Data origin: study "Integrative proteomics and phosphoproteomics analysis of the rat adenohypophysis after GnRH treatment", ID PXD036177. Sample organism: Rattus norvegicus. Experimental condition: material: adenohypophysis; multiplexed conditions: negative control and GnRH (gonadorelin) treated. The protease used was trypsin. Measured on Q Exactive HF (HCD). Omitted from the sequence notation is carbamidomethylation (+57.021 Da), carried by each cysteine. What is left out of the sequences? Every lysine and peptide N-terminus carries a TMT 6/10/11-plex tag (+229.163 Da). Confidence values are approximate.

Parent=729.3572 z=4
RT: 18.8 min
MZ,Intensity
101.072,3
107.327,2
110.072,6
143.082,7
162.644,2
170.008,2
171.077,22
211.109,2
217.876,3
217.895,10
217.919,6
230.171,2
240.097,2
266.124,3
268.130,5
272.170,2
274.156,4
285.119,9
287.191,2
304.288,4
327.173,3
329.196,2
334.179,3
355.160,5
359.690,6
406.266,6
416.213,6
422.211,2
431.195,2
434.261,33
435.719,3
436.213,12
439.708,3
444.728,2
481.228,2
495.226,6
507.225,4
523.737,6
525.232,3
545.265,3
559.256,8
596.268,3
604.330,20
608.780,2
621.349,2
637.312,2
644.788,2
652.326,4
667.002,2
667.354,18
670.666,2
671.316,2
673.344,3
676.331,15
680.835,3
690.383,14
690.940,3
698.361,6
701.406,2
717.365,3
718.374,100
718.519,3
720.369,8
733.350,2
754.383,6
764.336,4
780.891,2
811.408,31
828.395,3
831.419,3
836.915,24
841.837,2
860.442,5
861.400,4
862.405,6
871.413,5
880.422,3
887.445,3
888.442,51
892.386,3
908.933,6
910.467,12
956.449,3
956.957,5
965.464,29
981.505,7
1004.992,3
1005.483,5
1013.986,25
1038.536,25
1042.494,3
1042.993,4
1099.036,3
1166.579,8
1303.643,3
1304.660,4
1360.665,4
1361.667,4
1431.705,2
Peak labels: 272.170 -> y2 | 329.196 -> y3 | 667.354 -> y7 | 334.179 -> y7++ | 754.383 -> y8 | 811.408 -> y9 | 910.467 -> y10 | 981.505 -> y11 | 1038.536 -> y12 | 1166.579 -> y13 | 1303.643 -> y14 | 652.326 -> y14++ | 1360.665 -> y15 | 680.835 -> y15++ | 1431.705 -> y16 | 836.915 -> y19++ | 880.422 -> y20++ | 908.933 -> y21++ | 965.464 -> y22++ | 1013.986 -> y23++ | 676.331 -> y23+++ | 1042.494 -> y24++ | 1099.036 -> y25++ | 287.191 -> b1 | 434.261 -> b2 | 604.330 -> b4 | 718.374 -> b5 | 831.419 -> b6 | 888.442 -> b7 | 828.395 -> y19-NH3++ | 956.449 -> y22-H2O++ | 956.957 -> y22-NH3++ | 1004.992 -> y23-H2O++ | 1005.483 -> y23-NH3++ | 871.413 -> b7-NH3 | 1361.667 -> b29-H2O++ | 406.266 -> a2 | 860.442 -> a7 | 143.082 -> internal AA | 171.077 -> internal P[+15.9949]G | 211.109 -> internal PP[+15.9949] | 266.124 -> internal HQ | 268.130 -> internal P[+15.9949]GP | 285.119 -> internal P[+15.9949]GN | 355.160 -> internal PP[+15.9949]GS | 525.232 -> internal P[+15.9949]GPP[+15.9949]GS | 101.072 -> imm. Q | 110.072 -> imm. H | 230.171 -> intact tag | 1042.993 -> y24++ iso1
Candidate peptides:
  GFP[+15.9949]GNP[+15.9949]GPP[+15.9949]GSP[+15.9949]GAAGHQGAVGSP[+15.9949]GPAGPR	more likely than not, 70%
  another sequence or form	less likely, 30%
Measured neutral mass: 2913.400 Da